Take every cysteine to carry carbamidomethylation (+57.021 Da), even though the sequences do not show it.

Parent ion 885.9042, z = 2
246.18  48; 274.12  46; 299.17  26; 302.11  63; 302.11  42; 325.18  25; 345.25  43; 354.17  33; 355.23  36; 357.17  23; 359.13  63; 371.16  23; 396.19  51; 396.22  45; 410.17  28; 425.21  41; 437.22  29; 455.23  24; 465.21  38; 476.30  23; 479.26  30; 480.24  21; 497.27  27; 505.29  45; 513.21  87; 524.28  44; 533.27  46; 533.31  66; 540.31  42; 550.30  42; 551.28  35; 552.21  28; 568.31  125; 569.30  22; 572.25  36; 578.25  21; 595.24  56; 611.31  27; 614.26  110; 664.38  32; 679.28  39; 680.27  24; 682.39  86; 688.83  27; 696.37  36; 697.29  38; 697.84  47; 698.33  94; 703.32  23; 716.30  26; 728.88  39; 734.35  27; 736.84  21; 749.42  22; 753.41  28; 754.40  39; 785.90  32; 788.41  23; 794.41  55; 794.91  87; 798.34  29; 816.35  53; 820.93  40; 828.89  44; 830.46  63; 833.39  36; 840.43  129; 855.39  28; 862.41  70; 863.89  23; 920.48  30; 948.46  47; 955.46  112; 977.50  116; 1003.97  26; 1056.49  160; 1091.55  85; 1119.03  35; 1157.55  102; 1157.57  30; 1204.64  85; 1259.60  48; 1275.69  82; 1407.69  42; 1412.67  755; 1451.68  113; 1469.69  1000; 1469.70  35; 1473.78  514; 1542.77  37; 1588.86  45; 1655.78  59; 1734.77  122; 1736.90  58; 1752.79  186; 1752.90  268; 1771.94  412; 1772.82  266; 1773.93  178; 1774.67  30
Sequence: DWGPGTTTDSGYGMVVK (0.99)
Mods: none
Monoisotopic mass: 1769.7931 Da
Mass error: +0.4 ppm
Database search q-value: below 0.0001
Taxon: Caulobacter vibrioides
Residues the ladder does not order: P4-G5, V16-K17
Marked peaks: 246.18 is y2 | 274.12 is a2 | 302.11 is b2 | 345.25 is y3 | 359.13 is b3 | 476.30 is y4 | 513.21 is b5 | 533.31 is y5 | 614.26 is b6 | 696.37 is y6 | 697.29 is b7-H2O | 697.84 is y14-H2O++ | 698.33 is y14-NH3++ | 753.41 is y7 | 798.34 is b8-H2O | 816.35 is b8 | 840.43 is y8 | 955.46 is y9 | 1056.49 is y10 | 1157.55 is y11 | 1412.67 is y14 | 1451.68 is y15-H2O | 1469.69 is y15 | 1655.78 is y16

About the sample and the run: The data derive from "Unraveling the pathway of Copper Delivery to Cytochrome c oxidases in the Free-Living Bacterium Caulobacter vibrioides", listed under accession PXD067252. Taxonomy: Caulobacter vibrioides NA1000. Conditions of this sample: strain: NA1000; material: whole cells. The sample was digested using trypsin. Run on timsTOF Pro.